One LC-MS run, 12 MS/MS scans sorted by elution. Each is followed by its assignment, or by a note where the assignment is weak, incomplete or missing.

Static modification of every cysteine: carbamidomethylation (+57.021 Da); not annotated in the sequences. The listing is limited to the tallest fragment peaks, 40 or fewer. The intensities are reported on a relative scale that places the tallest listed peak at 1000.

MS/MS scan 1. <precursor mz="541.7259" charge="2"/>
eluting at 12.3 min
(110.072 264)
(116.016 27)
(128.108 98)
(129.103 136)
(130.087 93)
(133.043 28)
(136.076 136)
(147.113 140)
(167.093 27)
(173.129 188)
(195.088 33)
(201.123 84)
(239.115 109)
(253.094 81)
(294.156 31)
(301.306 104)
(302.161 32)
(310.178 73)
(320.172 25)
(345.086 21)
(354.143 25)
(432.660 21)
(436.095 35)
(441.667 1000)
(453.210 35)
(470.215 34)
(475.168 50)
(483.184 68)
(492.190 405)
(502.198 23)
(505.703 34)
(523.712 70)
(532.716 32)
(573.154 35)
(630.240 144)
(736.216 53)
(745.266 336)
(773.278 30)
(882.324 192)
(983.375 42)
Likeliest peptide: VTHDCCYK [high, 99%]
Formula: C44H67N13O15S2
From protein: Phospholipase A2, membrane associated (PLA2G2A, P14555)
Protein positions: 65-72
Precursor neutral mass: 1081.437 Da
Fragment annotation: imm. H 110.072, y1-18 129.103, y1-17 130.087, imm. C(cam) 133.043, imm. Y 136.076, y1 147.113, a2 173.129, b2 201.123, TH internal 239.115, HD internal 253.094, y2 310.178, b3-18 320.172, THD internal 354.143, y6-18^2 432.660, DCC internal 436.095, y6^2 441.667, b4 453.210, y7-18^2 483.184, y7^2 492.190, precursor-18^2 532.716, HDCC internal 573.154, y4 630.240, y5 745.266, b6 773.278, y6 882.324, y7 983.375

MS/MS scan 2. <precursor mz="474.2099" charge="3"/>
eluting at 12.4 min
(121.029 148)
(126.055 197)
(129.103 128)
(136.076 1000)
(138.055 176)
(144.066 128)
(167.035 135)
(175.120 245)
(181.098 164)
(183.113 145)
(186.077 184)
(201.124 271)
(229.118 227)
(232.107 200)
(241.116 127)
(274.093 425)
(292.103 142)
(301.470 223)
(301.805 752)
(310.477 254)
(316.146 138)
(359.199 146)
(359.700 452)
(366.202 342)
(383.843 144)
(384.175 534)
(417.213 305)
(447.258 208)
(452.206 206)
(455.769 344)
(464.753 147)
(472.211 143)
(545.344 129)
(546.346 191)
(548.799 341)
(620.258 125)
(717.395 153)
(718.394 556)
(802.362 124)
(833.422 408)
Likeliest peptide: none found
Precursor neutral mass: 1419.608 Da

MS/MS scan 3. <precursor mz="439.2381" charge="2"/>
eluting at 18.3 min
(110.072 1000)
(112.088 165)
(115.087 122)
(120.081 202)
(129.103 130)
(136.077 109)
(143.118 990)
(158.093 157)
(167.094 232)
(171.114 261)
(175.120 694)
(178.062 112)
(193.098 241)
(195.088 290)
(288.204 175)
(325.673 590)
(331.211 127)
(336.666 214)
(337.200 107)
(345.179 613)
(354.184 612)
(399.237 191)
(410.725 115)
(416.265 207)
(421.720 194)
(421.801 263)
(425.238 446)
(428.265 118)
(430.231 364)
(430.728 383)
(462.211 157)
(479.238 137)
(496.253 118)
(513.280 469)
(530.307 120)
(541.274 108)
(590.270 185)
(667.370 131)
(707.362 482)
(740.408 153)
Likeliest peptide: GLGD[Dehydrated]HQLR [low, 50%]; or GLGHD[Dehydrated]QLR [very low, 35%]
The peaks leave doubt about the order of one residue pair.
Precursor neutral mass: 876.462 Da
Fragment annotation (top candidate): imm. H 110.072, imm. R-17 112.088, a2 143.118, y1-17 158.093, b2 171.114, y1 175.120, y2 288.204, y5^2 325.673, y6-18^2 345.179, y6^2 354.184, y3-17 399.237, y7^2 410.725, y3 416.265, precursor-18^2 430.231, precursor-17^2 430.728, b5 462.211, b6 590.270, y6 707.362

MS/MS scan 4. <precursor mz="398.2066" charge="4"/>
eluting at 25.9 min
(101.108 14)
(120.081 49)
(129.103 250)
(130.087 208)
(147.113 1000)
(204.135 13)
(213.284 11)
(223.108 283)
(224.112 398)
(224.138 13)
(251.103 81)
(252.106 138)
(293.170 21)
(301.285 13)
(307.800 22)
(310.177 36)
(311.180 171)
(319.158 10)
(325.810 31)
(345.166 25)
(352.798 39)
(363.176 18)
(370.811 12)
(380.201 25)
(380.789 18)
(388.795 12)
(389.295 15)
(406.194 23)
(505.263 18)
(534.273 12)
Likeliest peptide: KDHSGQVFSVVSN[Deamidated]GK [medium, 80%]; or other [very low, 20%]
Precursor neutral mass: 1588.797 Da
Fragment annotation: a1 101.108, imm. F 120.081, y1-18 129.103, y1-17 130.087, y1 147.113, y2 204.135, b3-18 363.176, y4 406.194, y5 505.263, b10-18^2 534.273

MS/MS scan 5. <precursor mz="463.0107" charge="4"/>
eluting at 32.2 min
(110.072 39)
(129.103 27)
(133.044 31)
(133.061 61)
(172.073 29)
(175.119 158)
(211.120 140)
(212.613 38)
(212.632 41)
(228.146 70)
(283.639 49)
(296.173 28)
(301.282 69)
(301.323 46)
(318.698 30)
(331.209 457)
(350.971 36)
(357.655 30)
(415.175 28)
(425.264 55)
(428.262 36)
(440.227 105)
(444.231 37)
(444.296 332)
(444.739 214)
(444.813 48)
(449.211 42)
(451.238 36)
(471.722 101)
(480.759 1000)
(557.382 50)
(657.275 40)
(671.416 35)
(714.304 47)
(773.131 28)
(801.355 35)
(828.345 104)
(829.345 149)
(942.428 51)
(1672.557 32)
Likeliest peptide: HPVTVARAQCGGGLLGVR with an M+1 precursor [fairly high, 90%]
Formula: C78H134N28O22S
From protein: Versican core protein (VCAN, P13611)
Protein positions: 306-323
Precursor neutral mass: 1848.014 Da (M+1 peak)
Fragment annotation: imm. H 110.072, imm. C(cam) 133.044, GGG internal 172.073, y1 175.119, y3 331.209, TVAR internal 428.262, y4 444.296, y9^2 444.739, y5 557.382, y7 671.416

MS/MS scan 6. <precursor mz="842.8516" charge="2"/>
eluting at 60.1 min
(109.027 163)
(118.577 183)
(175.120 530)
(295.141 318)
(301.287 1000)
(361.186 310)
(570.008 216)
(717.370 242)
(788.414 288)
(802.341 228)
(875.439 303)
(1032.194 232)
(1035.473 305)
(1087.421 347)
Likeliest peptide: QAGM[Oxidation]DMCSAGWLADR [low, 50%]; or QAGMDM[Oxidation]CSAGWLADR [low, 40%]
These differ only in where the modification sits.
From protein: Aggrecan core protein (ACAN, P16112)
Protein positions: 291-305
Precursor neutral mass: 1683.689 Da
Fragment annotation (top candidate): y1 175.120, y3 361.186, y6 717.370, y7 788.414, y8 875.439, y9 1035.473

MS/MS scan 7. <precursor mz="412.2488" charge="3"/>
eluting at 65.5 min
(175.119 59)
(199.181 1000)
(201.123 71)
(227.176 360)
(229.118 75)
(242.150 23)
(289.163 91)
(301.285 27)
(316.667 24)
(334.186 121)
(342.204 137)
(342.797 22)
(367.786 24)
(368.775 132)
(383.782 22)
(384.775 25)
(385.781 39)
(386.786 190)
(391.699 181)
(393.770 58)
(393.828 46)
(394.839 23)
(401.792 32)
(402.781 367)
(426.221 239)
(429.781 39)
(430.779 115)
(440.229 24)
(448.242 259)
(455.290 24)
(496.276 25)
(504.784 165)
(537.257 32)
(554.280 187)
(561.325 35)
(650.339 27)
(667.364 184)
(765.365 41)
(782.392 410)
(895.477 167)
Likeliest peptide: LLLLDLQHNR [high, 99%]
Formula: C55H95N17O15
From protein: Prolargin (PRELP, P51888)
Protein positions: 197-206
Precursor neutral mass: 1233.725 Da
Fragment annotation: y1 175.119, a2 199.181, LD-28 internal 201.123, b2 227.176, LD internal 229.118, LQ internal 242.150, y2 289.163, y5^2 334.186, LLD internal 342.204, y6^2 391.699, y3 426.221, y7^2 448.242, LLLD internal 455.290, y8-17^2 496.276, y8^2 504.784, y4-17 537.257, y4 554.280, y9^2 561.325, y5-17 650.339, y5 667.364, y6-17 765.365, y6 782.392, y7 895.477

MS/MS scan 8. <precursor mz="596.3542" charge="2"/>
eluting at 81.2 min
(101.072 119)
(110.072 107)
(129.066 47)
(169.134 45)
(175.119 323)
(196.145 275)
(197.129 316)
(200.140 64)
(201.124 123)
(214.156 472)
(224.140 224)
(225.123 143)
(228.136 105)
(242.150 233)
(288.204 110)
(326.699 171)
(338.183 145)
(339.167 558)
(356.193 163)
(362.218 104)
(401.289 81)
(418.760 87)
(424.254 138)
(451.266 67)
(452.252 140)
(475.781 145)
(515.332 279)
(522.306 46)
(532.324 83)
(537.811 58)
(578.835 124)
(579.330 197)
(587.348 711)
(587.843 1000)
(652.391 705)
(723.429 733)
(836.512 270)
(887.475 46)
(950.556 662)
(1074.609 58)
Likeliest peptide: QLNLAHNILR [high, 99%]
Formula: C52H90N18O14
From protein: Prolargin (PRELP, P51888)
Protein positions: 225-234
Precursor neutral mass: 1190.694 Da
Fragment annotation: a1 101.072, imm. H 110.072, y1 175.119, LN-28 internal 200.140, a2 214.156, b2-18 224.140, b2-17 225.123, LN internal 228.136, b2 242.150, y2 288.204, y5^2 326.699, b3-18 338.183, b3-17 339.167, b3 356.193, y6^2 362.218, y3 401.289, y7^2 418.760, b4-18 451.266, b4-17 452.252, y8^2 475.781, y4 515.332, b5-18 522.306, y9^2 532.324, precursor-18^2 587.348, precursor-17^2 587.843, y5 652.391, y6 723.429, y7 836.512, b8-17 887.475, y8 950.556

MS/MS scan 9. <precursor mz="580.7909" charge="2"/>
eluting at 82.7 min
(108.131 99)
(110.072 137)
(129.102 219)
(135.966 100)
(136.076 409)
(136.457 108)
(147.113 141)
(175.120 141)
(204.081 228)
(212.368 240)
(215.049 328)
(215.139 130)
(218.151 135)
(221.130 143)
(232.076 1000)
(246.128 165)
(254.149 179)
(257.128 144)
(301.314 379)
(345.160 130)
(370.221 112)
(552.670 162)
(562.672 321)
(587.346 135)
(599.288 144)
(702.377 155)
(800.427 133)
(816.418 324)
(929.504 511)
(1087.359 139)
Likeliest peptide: ACLNDGAQIAK [high, 99%]
Formula: C47H81N15O17S
From protein: Hyaluronan and proteoglycan link protein 1 (HAPLN1, P10915)
Protein positions: 278-288
Precursor neutral mass: 1159.567 Da
Fragment annotation: y1-18 129.102, y1 147.113, a2 204.081, y2 218.151, b2 232.076, b3 345.160, y6 587.346, y7 702.377, y8 816.418, y9 929.504

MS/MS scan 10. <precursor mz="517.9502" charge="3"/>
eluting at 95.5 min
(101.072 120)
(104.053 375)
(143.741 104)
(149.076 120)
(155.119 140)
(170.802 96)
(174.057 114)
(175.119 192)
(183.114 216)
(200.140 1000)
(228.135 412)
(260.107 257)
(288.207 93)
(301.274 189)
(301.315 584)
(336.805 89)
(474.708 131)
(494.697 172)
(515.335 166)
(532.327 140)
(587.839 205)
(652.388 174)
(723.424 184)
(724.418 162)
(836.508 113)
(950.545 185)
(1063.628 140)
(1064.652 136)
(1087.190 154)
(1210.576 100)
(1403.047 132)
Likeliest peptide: NLMQ[Deamidated]LNLAHNILR with an M+1 precursor [low, 40%]; or N[Deamidated]LMQ[Deamidated]LNLAHNILR [very low, 15%]; or NLMQ[Deamidated]LN[Deamidated]LAHNILR [very low, 5%]; or other [low, 40%]
Precursor neutral mass: 1550.829 Da (M+1 peak)
Fragment annotation (top candidate): imm. M 104.053, y1 175.119, a2 200.140, b2 228.135, y2 288.207, y4 515.335, y9^2 532.327, y5 652.388, y6 723.424, y7 836.508, y8 950.545, y9 1063.628

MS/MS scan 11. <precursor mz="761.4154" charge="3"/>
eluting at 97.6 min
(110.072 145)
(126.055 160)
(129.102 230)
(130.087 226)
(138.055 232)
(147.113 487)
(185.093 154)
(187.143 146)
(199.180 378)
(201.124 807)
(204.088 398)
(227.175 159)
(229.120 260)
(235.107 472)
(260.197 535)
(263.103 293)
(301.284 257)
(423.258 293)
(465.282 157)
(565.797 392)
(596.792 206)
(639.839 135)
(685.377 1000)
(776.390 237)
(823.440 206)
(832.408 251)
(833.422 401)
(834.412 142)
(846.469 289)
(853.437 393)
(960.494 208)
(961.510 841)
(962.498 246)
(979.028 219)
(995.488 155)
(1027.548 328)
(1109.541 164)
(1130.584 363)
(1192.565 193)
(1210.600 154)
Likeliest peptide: DLPPDTTLLDLQN[Deamidated]NKITEIK [low, 50%]; or DLPPDTTLLDLQ[Deamidated]NNKITEIK [very low, 15%]; or DLPPDTTLLDLQNN[Deamidated]KITEIK [very low, 15%]; or other [very low, 20%]
These differ only in where the modification sits.
From protein: Decorin (DCN, P07585)
Protein positions: 78-97
Precursor neutral mass: 2281.224 Da
Fragment annotation (top candidate): y1-18 129.102, y1-17 130.087, y1 147.113, a2 201.124, b2 229.120, y2 260.197, y7^2 423.258, y18^3 685.377, b8 853.437, y17^2 979.028, y18^2 1027.548

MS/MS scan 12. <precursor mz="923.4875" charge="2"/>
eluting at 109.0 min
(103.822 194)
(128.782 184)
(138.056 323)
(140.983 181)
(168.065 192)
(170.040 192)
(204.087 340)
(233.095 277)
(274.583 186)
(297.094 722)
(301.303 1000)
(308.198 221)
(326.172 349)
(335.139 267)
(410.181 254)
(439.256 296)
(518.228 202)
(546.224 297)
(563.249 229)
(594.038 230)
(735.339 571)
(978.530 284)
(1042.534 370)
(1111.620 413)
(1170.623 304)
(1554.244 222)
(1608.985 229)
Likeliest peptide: LDGNYLKPPIPLDLMM[Oxidation] [low, 60%]; or LDGNYLKPPIPLDLM[Oxidation]M [very low, 30%]
These differ only in where the modification sits.
From protein: Prolargin (PRELP, P51888)
Protein positions: 357-372
Precursor neutral mass: 1844.960 Da
Fragment annotation (top candidate): y2-64 233.095, y2 297.094, PPI internal 308.198, PLD internal 326.172, y3 410.181, IPLD internal 439.256, b5-17 546.224, b5 563.249, y6 735.339, y9-64 978.530, y9 1042.534, b10 1111.620, y10 1170.623

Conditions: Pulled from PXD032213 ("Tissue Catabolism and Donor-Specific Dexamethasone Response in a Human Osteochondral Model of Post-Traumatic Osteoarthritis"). Sample organism: Homo sapiens. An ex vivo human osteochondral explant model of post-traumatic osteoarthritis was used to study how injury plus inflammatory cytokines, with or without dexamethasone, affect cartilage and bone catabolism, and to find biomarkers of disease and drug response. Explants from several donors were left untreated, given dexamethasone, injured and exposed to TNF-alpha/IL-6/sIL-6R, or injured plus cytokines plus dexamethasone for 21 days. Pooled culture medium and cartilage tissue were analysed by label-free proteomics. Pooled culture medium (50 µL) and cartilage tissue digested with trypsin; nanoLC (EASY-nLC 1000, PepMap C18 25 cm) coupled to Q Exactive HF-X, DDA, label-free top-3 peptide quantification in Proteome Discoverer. Recorded for this sample: material: articular cartilage; clinical group: normal (Collins grade 0-1); treatment: no treatment; time: 21 days culture; medium: low-glucose phenol red-free DMEM. enzyme=trypsin. For these measurements the instrument was Q Exactive HF-X and fragmentation was done by HCD.